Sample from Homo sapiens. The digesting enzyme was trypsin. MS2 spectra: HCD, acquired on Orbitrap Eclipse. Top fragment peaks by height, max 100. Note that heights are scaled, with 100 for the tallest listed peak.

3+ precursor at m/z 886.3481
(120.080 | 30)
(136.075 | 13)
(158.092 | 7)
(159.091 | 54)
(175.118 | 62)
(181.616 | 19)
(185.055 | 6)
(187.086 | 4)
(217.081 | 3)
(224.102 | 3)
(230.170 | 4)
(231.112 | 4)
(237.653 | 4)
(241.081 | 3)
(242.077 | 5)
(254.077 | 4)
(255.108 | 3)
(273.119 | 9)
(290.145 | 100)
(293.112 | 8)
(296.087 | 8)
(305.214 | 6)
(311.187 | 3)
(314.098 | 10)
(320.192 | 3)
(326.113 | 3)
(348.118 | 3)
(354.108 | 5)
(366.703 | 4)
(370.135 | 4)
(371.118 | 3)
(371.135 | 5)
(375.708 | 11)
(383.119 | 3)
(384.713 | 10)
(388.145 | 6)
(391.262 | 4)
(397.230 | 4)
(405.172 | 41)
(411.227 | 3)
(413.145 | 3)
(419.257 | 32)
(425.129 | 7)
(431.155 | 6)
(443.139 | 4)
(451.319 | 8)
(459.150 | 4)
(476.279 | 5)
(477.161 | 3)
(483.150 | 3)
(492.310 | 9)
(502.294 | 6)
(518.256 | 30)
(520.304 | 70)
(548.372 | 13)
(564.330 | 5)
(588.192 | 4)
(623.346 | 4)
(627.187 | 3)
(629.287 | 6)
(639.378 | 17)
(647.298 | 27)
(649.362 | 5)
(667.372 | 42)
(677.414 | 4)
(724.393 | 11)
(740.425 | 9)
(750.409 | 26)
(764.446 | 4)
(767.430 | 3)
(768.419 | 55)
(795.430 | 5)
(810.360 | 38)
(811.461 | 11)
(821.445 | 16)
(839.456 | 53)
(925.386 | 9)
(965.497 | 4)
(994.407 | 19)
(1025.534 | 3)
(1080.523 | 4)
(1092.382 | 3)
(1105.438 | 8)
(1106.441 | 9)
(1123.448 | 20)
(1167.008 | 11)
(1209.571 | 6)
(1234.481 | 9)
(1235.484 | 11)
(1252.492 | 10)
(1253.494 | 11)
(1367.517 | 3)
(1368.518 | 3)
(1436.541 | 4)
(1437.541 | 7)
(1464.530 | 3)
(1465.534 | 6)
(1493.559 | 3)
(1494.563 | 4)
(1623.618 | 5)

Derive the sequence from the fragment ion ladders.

The uncharged mass of the precursor at m/z 886.3481 (3+) is 2656.022 Da.

In the y series, reading runs from the C-terminus and begins at water plus a proton (19.018):
y1 175.118: +156.100 = R
y2 290.145: +115.027 = D
y3 405.172: +115.027 = D
y4 518.256: +113.084 = L/I
y5 647.298: +129.042 = E
y6 810.360: +163.062 = Y
y7 925.386: +115.026 = D
y8 1092.382: +166.996 = S(+79.97)
Mass difference, last y ion to MH+: 1564.65 = a gap, not read here

b series (read from the N-terminus; start 1.007, a proton):
b1 419.257: +418.250 = N with the terminal +304.21
b2 520.304: +101.047 = T
b3 667.372: +147.068 = F
b4 768.419: +101.047 = T
b5 839.456: +71.037 = A
b6 1025.534: +186.078 = W

Given the precursor mass, the b ion at 1025.534 and the y ion at 1092.382 break bonds that are 540.12 apart: a gap, not read here

Putting the steps together: [TMTpro]-NTFTAW(540.12 Da)S[Phospho]DYELDDR. This is not a full sequence. L is written for L/I.

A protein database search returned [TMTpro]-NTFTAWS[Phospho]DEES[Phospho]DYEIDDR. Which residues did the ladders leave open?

S[Phospho]DEE weighs 540.110, for the gap of 540.12.
The peptide's calculated mass is 2656.022 Da.

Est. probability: 99%
Ion assignments:
120.080,immonium F
136.075,immonium Y
158.092,y1-NH3
159.091,immonium W
175.118,y1
273.119,y2-NH3
290.145,y2
293.112,YE internal
305.214,tag ion
388.145,y3-NH3
391.262,a1
405.172,y3
419.257,b1
492.310,a2
502.294,b2-H2O
518.256,y4
520.304,b2
629.287,y5-H2O
639.378,a3
647.298,y5
649.362,b3-H2O
667.372,b3
740.425,a4
750.409,b4-H2O
768.419,b4
810.360,y6
811.461,a5
821.445,b5-H2O
839.456,b5
925.386,y7
994.407,y8-H3PO4
1025.534,b6
1092.382,y8
1123.448,y9-H3PO4
1252.492,y10-H3PO4
1253.494,y10-H3PO4 iso1
1367.517,y11-H3PO4
1368.518,y11-H3PO4 iso1